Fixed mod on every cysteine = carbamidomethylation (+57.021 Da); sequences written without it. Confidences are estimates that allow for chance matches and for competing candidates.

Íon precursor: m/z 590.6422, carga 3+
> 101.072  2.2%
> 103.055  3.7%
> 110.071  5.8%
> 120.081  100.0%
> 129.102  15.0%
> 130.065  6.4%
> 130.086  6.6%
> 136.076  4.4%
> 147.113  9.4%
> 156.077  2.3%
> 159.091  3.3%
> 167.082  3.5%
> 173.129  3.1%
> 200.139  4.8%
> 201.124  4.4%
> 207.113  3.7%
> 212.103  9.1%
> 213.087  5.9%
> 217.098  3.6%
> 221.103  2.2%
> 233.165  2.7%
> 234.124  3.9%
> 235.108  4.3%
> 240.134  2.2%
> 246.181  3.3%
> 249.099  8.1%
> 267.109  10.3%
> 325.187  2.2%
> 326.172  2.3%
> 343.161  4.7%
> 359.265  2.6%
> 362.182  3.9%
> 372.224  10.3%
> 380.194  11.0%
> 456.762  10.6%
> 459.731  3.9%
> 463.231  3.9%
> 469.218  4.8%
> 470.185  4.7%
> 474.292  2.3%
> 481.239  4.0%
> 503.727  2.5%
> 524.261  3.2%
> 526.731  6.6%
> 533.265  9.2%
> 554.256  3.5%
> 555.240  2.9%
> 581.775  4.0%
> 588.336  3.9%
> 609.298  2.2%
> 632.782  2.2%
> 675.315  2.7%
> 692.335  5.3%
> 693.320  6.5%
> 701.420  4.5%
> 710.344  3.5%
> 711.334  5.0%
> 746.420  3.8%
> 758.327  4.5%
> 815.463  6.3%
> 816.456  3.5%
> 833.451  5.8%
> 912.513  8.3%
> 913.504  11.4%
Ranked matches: {"EHITQTFPNINDLVK as its M+1 isotope": "85%"}
Neutral mass: 1768.905 Da (M+1 peak)
Explained peaks:
imm. Q 101.072
imm. H 110.071
imm. F 120.081
y1-18 129.102
y1-17 130.086
y1 147.113
internal-PN 212.103
y2 246.181
b2-18 249.099
b2 267.109
internal-PNI 325.187
internal-IND 343.161
y3 359.265
b3-18 362.182
b3 380.194
y8(2+) 456.762
b4-18 463.231
y4 474.292
b4 481.239
internal-PNIND 554.256
y5 588.336
b5 609.298
b6-18 692.335
b6-17 693.320
y6 701.420
b6 710.344
y7 815.463
y8 912.513

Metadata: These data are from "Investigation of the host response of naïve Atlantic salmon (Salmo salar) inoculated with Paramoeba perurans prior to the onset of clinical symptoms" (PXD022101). Taxonomy: Salmo salar. Recorded for this sample: material: blood serum. Enzyme: trypsin. Instrument used: Q Exactive. Fragmentation used: HCD.